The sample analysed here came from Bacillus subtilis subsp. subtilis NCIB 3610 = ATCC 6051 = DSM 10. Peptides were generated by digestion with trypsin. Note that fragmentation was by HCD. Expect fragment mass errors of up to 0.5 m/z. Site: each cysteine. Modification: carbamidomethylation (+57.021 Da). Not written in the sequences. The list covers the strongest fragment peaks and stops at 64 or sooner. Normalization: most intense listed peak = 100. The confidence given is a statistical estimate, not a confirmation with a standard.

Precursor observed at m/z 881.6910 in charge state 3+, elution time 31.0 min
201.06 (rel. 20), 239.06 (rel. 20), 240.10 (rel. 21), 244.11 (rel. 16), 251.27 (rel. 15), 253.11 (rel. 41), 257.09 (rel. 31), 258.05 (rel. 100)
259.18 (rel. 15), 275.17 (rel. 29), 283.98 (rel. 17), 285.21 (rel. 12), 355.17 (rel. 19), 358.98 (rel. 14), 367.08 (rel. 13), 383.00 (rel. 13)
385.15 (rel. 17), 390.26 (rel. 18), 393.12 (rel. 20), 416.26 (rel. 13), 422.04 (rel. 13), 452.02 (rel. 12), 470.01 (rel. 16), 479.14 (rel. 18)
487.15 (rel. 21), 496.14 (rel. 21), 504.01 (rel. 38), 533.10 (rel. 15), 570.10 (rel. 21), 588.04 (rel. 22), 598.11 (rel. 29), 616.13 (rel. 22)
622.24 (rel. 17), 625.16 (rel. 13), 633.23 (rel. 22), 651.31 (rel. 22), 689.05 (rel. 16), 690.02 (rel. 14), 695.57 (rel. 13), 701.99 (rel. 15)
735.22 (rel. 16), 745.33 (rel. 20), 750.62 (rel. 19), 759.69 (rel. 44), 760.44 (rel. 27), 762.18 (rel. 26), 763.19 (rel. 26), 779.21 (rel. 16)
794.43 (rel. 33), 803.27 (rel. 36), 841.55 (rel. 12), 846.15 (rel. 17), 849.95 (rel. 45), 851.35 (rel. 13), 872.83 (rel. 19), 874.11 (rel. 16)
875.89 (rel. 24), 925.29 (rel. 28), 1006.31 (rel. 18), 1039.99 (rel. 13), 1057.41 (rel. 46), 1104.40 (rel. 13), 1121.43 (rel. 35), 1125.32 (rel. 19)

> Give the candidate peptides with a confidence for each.
#1 EAYDHFMENEHDSIYEENDQK, firm, 99%

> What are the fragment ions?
[(201.06, "b2"), (257.09, "y2-H2O"), (258.05, "y2-NH3"), (275.17, "y2"), (479.14, "b4"), (487.15, "y4-NH3"), (504.01, "y4"), (598.11, "b5-H2O"), (616.13, "b5"), (633.23, "y5"), (735.22, "a6"), (759.69, "b12++"), (762.18, "y6"), (763.19, "b6"), (794.43, "b13-H2O++"), (803.27, "b13++"), (925.29, "y7"), (1125.32, "y9")]

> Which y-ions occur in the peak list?
y2, y4, y5, y6, y7 and y9.

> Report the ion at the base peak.
m/z: 258.05 | Ion: y2-NH3 | Description: the last 2 residues (QK), charge 1+ after loss of ammonia